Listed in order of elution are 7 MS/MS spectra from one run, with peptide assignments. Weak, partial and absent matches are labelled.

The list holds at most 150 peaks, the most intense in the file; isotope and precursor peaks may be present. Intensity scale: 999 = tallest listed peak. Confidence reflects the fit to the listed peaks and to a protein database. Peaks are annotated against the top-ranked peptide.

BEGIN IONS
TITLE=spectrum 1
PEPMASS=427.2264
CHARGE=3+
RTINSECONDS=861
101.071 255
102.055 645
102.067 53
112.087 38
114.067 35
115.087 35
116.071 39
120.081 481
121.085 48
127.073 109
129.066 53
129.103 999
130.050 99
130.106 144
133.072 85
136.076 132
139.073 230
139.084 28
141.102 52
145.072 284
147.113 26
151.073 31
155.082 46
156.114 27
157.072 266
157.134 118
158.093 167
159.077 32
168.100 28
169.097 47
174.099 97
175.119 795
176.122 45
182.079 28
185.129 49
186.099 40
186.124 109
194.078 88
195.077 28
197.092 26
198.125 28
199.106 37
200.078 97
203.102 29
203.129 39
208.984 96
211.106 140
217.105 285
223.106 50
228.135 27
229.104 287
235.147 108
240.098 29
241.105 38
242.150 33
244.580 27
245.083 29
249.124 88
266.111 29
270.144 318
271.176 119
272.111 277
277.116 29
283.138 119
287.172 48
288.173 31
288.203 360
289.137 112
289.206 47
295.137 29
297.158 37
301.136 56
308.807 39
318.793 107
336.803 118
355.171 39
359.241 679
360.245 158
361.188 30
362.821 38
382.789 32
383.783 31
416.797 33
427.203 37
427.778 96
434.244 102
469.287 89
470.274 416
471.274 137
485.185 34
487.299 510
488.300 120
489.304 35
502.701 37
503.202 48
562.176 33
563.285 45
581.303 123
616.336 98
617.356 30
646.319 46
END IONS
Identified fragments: imm(Q) at 101.07; imm(E) at 102.06; imm(R-17) at 112.09; imm(F) at 120.08; imm(F)+i at 121.09; y1-17 at 158.09; b1 at 159.08; y1 at 175.12; y1+i at 176.12; b2-17 at 270.14; y2-17 at 271.18; b2 at 287.17; y2 at 288.20; y2+i at 289.21; y3 at 359.24; y3+i at 360.25; b3 at 434.24; y4-18 at 469.29; y4-17 at 470.27; y4-17+i at 471.27; y4 at 487.30; y4+i at 488.30; y4+2i at 489.30; b4 at 563.29; y5 at 616.34; b5-18 at 646.32
Interpretation: [Carbamidomethyl]-TKFETEQALR
Conf.: 0.65
Competing matches: TK[Carbamidomethyl]FETEQALR, 0.10
Same sequence; the site is what is uncertain.

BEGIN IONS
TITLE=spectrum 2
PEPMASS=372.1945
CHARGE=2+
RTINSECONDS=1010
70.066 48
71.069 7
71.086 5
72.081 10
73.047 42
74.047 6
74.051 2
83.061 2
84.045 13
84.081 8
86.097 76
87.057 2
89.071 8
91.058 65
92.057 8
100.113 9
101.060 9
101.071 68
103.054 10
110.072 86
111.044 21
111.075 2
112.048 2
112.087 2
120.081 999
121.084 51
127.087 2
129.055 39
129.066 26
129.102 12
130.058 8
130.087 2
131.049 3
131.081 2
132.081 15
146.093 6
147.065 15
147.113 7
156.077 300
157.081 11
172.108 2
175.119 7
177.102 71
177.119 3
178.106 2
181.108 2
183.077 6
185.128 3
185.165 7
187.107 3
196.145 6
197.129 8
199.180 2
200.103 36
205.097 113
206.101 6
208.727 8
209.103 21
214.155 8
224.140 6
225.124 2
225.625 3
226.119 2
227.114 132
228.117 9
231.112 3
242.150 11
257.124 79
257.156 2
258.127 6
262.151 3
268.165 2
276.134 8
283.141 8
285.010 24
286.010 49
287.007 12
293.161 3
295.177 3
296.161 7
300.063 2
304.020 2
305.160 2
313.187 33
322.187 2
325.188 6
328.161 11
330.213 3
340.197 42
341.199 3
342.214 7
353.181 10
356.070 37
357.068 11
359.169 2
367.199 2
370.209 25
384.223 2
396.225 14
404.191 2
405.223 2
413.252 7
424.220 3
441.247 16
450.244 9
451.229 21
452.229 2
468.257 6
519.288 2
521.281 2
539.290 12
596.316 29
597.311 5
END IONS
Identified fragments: imm(Q-17) at 84.05; imm(L/I) at 86.10; imm(Q) at 101.07; imm(H) at 110.07; imm(H)+i at 111.08; imm(F) at 120.08; imm(F)+i at 121.08; GA internal at 129.07; y1 at 156.08; y1+i at 157.08; AQ-28 internal at 172.11; a2 at 177.10; a2+i at 178.11; LA internal at 185.13; AQ internal at 200.10; b2 at 205.10; b2+i at 206.10; y2-18 at 209.10; QL-28 internal at 214.16; y4-17^2 at 226.12; y2 at 227.11; y2+i at 228.12; QL internal at 242.15; GAQ internal at 257.12; GAQ internal+i at 258.13; b3 at 276.13; AQL internal at 313.19; y3-18 at 322.19; y3 at 340.20; y3+i at 341.20; GAQL internal at 370.21; AQLA internal at 384.22; b4 at 404.19; y4-18 at 450.24; y4-17 at 451.23; y4-17+i at 452.23; y4 at 468.26; y5 at 539.29; y6 at 596.32
Interpretation: FGAQLAH
Conf.: 0.98
Source protein: Keratin, type I cytoskeletal 19 (KRT19, P08727)
Protein positions: 331-337

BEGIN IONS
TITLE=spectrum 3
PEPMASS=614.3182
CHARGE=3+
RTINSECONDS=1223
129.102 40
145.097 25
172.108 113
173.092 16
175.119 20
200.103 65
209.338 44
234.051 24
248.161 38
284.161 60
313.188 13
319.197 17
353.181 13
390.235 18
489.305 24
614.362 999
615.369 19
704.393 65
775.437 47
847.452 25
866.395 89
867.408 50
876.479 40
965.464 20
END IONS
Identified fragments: y1-18 at 129.10; TA-28 internal at 145.10; a2 at 172.11; TA internal at 173.09; b2 at 200.10; y2 at 248.16; b3 at 313.19; y3 at 319.20; y4 at 390.24; y5 at 489.31; y7 at 704.39; y8 at 775.44; b8 at 866.40; y9 at 876.48; b9 at 965.46
Interpretation: [Carbamidomethyl]-AALAHSEEVTASQVAATK
Conf.: 0.65

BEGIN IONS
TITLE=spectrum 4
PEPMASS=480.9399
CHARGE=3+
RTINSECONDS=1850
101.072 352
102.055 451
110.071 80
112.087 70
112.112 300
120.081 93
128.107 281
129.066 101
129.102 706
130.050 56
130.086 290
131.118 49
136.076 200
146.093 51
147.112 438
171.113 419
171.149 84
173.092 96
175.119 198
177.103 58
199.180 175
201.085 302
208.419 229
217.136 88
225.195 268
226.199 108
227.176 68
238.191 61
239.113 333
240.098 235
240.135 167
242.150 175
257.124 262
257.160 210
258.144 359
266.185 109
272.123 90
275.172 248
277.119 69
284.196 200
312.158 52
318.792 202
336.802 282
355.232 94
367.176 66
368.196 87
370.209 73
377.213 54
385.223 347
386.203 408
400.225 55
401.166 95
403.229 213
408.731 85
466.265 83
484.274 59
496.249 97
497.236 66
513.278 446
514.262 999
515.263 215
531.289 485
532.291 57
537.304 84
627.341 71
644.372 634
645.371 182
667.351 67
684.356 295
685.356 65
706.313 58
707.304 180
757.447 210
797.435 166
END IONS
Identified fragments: imm(Q) at 101.07; imm(E) at 102.06; a1 at 128.11; y1-18 at 129.10; y1-17 at 130.09; y1 at 147.11; AE-28 internal at 173.09; LL-28 internal at 199.18; AE internal at 201.09; LL internal at 227.18; LQ internal at 242.15; QQ internal at 257.12; y2-18 at 257.16; y2-17 at 258.14; b2-18 at 266.19; AEA internal at 272.12; y2 at 275.17; b2 at 284.20; b3 at 355.23; LQQ internal at 370.21; y3-17 at 386.20; AEAE internal at 401.17; y3 at 403.23; b4-18 at 466.27; b4 at 484.27; y4-18 at 513.28; y4-17 at 514.26; y4-17+i at 515.26; y4 at 531.29; y4+i at 532.29; b5-18 at 537.30; y5-17 at 627.34; y5 at 644.37; y5+i at 645.37; b6 at 684.36; b6+i at 685.36; y6 at 757.45; b7 at 797.44
Interpretation: [Acetyl]-LKAEAELLQQQK
Conf.: 0.85
Source protein: Plectin (PLEC, Q15149)
Protein positions: 2462-2473

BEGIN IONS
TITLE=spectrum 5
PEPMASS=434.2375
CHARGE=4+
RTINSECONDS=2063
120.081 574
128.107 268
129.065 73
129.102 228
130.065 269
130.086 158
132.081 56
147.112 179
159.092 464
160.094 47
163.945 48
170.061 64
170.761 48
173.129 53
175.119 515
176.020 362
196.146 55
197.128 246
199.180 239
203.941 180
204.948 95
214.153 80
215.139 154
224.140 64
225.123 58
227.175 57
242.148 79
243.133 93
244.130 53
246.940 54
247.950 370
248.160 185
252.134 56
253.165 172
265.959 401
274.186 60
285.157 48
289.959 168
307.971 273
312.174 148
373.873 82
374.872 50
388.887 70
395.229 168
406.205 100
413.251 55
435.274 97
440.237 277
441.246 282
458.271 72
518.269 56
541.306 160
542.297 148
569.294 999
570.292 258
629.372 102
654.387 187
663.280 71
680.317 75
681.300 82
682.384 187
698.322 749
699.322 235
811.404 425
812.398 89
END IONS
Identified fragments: a1 at 128.11; y1 at 175.12; b4^2 at 285.16; y2 at 312.17; y6^2 at 406.21; a3 at 413.25; y3 at 440.24; b3 at 441.25; y8-17^2 at 518.27; a4 at 541.31; b4 at 569.29; y5-18 at 680.32; y5-17 at 681.30; b5 at 682.38; y5 at 698.32; y5+i at 699.32; y6 at 811.40
Interpretation: [Acetyl]-LREQLQLLEEQHR
Conf.: 0.80

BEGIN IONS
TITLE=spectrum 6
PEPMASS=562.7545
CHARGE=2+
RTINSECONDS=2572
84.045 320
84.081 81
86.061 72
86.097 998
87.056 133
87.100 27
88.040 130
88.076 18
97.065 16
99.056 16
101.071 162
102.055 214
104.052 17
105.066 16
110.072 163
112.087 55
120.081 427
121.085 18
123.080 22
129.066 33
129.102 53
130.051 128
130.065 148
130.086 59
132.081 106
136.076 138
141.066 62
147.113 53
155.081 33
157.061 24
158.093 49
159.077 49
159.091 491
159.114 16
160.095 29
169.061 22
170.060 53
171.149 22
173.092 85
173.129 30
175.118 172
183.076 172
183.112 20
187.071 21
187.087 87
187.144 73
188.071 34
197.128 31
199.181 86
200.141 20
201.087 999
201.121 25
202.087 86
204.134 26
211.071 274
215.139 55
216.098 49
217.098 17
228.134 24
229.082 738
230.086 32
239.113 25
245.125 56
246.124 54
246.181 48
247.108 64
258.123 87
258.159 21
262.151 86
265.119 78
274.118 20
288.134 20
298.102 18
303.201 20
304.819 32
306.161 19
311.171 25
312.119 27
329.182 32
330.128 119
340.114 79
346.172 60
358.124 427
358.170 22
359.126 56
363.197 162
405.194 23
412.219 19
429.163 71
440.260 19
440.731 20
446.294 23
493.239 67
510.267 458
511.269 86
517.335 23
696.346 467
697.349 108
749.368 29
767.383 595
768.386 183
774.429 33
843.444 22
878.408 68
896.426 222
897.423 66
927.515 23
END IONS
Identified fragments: imm(E-18) at 84.05; imm(D) at 88.04; imm(E) at 102.06; imm(R-17) at 112.09; imm(F) at 120.08; imm(F)+i at 121.09; a1 at 130.05; y1-17 at 158.09; imm(W) at 159.09; imm(W)+i at 160.10; y1 at 175.12; a2 at 201.09; b2-18 at 211.07; b2 at 229.08; b2+i at 230.09; y2-17 at 245.13; AW internal at 258.12; y2 at 262.15; a3 at 330.13; b3-18 at 340.11; y3-17 at 346.17; b3 at 358.12; b3+i at 359.13; y3 at 363.20; AWF internal at 405.19; b4 at 429.16; y4-17 at 493.24; y4 at 510.27; y4+i at 511.27; y5 at 696.35; y5+i at 697.35; y6-18 at 749.37; y6 at 767.38; y6+i at 768.39; y7-18 at 878.41; y7 at 896.43; y7+i at 897.42
Interpretation: [Acetyl]-DAEAWFTSR
Conf.: 0.75

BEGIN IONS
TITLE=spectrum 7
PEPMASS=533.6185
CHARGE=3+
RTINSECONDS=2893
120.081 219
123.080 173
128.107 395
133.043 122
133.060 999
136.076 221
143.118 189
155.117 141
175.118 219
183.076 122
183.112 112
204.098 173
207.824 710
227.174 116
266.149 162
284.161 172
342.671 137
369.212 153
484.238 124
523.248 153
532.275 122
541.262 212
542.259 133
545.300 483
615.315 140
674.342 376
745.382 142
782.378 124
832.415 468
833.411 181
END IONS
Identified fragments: a1 at 128.11; y1 at 175.12; IL internal at 227.17; b2-18 at 266.15; b2 at 284.16; b4 at 484.24; b5-18 at 523.25; b5 at 541.26; y4 at 545.30; y5 at 674.34; y6 at 745.38; y7 at 832.42; y7+i at 833.41
Interpretation: [Acetyl]-LQEAGILSAEELQR
Conf.: 0.85
Source protein: Plectin (PLEC, Q15149)
Protein positions: 2795-2808

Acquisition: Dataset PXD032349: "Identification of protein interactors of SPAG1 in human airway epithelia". Material from Homo sapiens was analysed. Proteins were cut into peptides with trypsin. Acquisition: HCD on Q Exactive HF.